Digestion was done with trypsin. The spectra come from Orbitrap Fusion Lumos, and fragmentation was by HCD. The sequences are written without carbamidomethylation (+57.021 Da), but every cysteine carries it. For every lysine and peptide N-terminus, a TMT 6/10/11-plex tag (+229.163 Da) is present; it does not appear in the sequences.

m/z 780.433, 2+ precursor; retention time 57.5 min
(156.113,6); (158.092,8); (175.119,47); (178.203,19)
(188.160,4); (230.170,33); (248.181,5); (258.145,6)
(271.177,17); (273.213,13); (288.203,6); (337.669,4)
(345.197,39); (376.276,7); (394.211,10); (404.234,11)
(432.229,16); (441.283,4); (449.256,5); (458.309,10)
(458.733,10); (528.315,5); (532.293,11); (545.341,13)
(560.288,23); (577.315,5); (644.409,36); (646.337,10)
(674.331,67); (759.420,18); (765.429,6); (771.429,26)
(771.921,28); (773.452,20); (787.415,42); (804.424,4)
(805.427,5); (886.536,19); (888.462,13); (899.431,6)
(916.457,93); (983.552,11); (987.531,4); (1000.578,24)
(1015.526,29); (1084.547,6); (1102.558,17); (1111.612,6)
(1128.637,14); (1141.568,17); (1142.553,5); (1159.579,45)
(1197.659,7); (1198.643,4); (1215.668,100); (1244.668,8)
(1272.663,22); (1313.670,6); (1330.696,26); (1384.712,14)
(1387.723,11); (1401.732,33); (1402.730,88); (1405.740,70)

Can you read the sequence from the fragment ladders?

For precursor m/z 780.433 and charge 2+: neutral mass 1558.851 Da.

y series | from C-terminus | start H2O + H+ (19.018):
y1 175.119: +156.101 = R
y2 288.203: +113.084 = L/I
y4 458.309: +170.106 = a gap that fits A + V, or G + L/I (order open)
y5 545.341: +87.032 = S
y6 644.409: +99.068 = V
y7 773.452: +129.043 = E
y8 886.536: +113.084 = L/I
y9 1000.578: +114.042 = N
y10 1128.637: +128.059 = Q
y11 1215.668: +87.031 = S
Last y -> MH+ (whole peptide): 344.19 = D with the terminal +229.16

We read the b series from the N-terminus, starting from a proton (1.007):
b1 345.197: +344.190 = D with the terminal +229.16
b2 432.229: +87.032 = S
b3 560.288: +128.059 = Q
b4 674.331: +114.043 = N
b5 787.415: +113.084 = L/I
b6 916.457: +129.042 = E
b7 1015.526: +99.069 = V
b8 1102.558: +87.032 = S
b9 1159.579: +57.021 = G
b10 1272.663: +113.084 = L/I
(MH+ - H2O) less the final b ion: 269.19 = a gap that fits L/I + R (order open)

Match = DSQNLEVSGLLR, mass (calc.) = 1558.852 Da. The masses do not tell L from I, so that choice is not read from the ladders.

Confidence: secure
Peak annotations: 1215.668: y11, 916.457: b6, 674.331: b4, 175.119: y1, 1159.579: b9, 787.415: b5, 345.197: b1, 644.409: y6, 230.170: whole tag, 1015.526: b7, 771.921: precursor-17^2+, 771.429: precursor-18^2+, 1000.578: y9, 560.288: b3, 1272.663: b10, 773.452: y7, 886.536: y8, 759.420: a5, 1102.558: b8, 271.177: y2-17, 1141.568: b9-18, 432.229: b2, 1128.637: y10, 545.341: y5, 888.462: a6, 532.293: a3, 404.234: a2, 983.552: y9-17, 646.337: a4, 458.309: y4, 1244.668: a10, 158.092: y1-17, 1197.659: y11-18, 1111.612: y10-17, 258.145: int. SGL, 1084.547: b8-18, 288.203: y2, 899.431: b6-17, 528.315: y5-17, 1142.553: b9-17, 1198.643: y11-17, 987.531: a7, 441.283: y4-17